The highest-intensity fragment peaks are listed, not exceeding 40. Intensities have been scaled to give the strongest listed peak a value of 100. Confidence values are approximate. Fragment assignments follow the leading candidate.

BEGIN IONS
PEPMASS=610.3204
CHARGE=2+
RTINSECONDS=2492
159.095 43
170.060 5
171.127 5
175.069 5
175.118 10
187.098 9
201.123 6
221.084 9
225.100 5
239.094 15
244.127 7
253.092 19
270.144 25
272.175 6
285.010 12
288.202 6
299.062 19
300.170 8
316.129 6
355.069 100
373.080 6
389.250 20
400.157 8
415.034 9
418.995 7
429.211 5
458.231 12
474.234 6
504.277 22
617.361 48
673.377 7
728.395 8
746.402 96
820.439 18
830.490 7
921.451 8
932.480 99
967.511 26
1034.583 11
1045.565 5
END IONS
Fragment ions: 175.069 [b2], 175.118 [y1], 201.123 [internal SL], 270.144 [b3-H2O], 272.175 [internal LW-CO], 288.202 [y2], 300.170 [internal LW], 316.129 [internal WE], 389.250 [y3], 429.211 [internal LWE], 458.231 [y7-NH3++], 474.234 [b4], 504.277 [y4], 617.361 [y5], 728.395 [y6-H2O], 746.402 [y6], 932.480 [y7], 1045.565 [y8]
Leading candidate: SSLWEIDTLR
ID confidence: 99%
Other contenders: none found
PTMs: none
Elemental formula: C54H86N14O18
Theoretical neutral mass: 1218.6245 Da
Precursor error: +1.5 ppm
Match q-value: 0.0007
Precursor neutral mass: 1218.626 Da
Residues the ladder does not order: none

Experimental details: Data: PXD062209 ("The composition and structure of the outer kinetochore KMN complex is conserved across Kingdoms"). Sample: Arabidopsis thaliana. Conditions of this sample: material: cell suspension culture; extract: GSrhino affinity purification, on-bead digest. Cleaved with trypsin. MS instrument: Q Exactive.